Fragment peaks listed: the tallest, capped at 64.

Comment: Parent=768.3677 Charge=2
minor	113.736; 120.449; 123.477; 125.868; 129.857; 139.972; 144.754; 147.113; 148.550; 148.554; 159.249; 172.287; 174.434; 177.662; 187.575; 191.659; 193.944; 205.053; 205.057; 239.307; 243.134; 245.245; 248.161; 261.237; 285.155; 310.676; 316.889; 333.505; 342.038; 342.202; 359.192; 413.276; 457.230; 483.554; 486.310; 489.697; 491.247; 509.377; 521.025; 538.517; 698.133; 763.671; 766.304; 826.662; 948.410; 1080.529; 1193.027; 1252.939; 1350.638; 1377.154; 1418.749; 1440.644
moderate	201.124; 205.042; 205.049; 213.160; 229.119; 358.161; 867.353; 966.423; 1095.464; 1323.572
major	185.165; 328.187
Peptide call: LVDLEVTC(+57.02)DNETK (near certain)
Mods: carbamidomethylation on C8 | Calculated mass: 1534.7185 Da | Precursor error: +1.5 ppm | Backbone bonds with an ion: 9 of 12 | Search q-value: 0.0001 | Neutral mass: 1534.721 Da | Order taken from the database: L1-V2, C8-D9, N10-E11
Ions assigned:
147.113,y1
248.161,y2
491.247,y4
766.304,y6
867.353,y7
966.423,y8
1095.464,y9
1323.572,y11
213.160,b2
328.187,b3
359.192,y3-H2O
948.410,y8-H2O
185.165,a2
201.124,int(VT)
229.119,int(DL)
243.134,int(LE)
342.202,int(LEV)
358.161,int(DLE)
457.230,int(VDLE)

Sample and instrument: Digestion was done with trypsin. The mass spectrometer was Q Exactive.